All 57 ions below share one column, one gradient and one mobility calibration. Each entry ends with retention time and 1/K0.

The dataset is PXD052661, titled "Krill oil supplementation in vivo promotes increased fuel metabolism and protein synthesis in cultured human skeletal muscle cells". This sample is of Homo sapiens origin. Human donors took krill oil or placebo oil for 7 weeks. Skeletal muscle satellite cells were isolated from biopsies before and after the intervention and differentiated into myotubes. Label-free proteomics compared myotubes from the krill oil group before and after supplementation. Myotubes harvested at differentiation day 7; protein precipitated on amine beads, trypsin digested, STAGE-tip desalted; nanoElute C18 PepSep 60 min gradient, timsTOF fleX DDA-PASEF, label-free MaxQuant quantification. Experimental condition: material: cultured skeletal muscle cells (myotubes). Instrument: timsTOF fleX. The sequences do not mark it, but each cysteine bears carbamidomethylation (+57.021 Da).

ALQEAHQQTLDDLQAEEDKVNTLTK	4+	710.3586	28.1	0.870
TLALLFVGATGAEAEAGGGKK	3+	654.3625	36.3	0.865
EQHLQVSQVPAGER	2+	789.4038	13.3	0.928
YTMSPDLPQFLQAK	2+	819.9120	40.4	0.963
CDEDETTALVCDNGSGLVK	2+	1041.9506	26.7	1.052
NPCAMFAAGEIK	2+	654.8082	25.6	0.874
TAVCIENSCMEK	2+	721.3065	15.7	0.886
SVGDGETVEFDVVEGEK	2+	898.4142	29.7	0.996
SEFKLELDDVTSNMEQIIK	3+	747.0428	49.1	0.903
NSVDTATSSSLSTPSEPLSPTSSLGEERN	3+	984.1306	29.5	0.921
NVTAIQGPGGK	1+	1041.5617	11.3	1.272
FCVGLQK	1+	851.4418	18.3	1.228
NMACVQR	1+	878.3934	7.7	1.218
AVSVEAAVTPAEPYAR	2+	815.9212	25.3	0.965
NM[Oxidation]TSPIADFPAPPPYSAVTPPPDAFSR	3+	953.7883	46.4	0.910
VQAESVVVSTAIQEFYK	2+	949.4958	44.6	1.035
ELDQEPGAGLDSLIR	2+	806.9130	35.7	0.942
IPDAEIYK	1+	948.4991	32.4	1.270
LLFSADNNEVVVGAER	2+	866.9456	33.1	0.975
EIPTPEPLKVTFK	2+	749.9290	31.2	0.942
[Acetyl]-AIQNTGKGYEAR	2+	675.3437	23.5	0.885
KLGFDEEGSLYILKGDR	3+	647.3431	30.4	0.871
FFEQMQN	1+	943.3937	23.0	1.272
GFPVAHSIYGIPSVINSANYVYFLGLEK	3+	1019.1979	58.3	0.973
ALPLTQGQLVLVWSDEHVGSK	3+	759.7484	43.5	0.927
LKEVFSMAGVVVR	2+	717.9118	31.0	0.922
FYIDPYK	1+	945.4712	24.3	1.268
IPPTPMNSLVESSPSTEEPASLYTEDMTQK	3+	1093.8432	41.5	1.006
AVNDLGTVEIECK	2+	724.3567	23.4	0.908
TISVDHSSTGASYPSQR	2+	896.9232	12.2	0.996
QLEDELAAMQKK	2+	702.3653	20.9	0.938
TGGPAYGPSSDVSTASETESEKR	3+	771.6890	13.7	0.901
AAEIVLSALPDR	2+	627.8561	31.8	0.906
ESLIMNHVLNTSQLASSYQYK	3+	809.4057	34.6	0.978
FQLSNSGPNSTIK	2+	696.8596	19.4	0.878
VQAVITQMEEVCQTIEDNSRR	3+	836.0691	40.6	0.940
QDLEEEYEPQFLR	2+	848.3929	34.3	0.970
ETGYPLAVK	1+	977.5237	18.3	1.272
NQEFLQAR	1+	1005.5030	14.1	1.273
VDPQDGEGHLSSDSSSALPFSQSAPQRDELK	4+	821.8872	25.5	0.921
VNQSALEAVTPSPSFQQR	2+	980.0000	27.7	1.045
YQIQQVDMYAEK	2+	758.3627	23.9	0.940
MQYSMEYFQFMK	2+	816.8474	41.7	0.955
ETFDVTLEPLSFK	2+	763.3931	45.2	0.932
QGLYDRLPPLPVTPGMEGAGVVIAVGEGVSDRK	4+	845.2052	49.6	0.981
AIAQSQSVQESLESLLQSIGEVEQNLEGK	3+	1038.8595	65.3	1.101
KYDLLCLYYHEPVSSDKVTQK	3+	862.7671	27.5	0.924
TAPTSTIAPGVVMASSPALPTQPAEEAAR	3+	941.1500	37.7	0.941
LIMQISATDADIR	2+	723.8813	31.6	0.931
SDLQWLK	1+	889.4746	25.1	1.256
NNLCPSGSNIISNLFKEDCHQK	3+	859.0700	33.8	0.983
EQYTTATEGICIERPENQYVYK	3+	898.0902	26.6	0.899
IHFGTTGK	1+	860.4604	8.7	1.225
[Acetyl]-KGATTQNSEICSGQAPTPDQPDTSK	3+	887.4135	34.6	0.919
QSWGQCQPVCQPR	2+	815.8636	15.3	0.931
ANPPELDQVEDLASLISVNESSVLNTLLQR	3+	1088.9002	65.3	1.009
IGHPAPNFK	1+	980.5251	9.6	1.264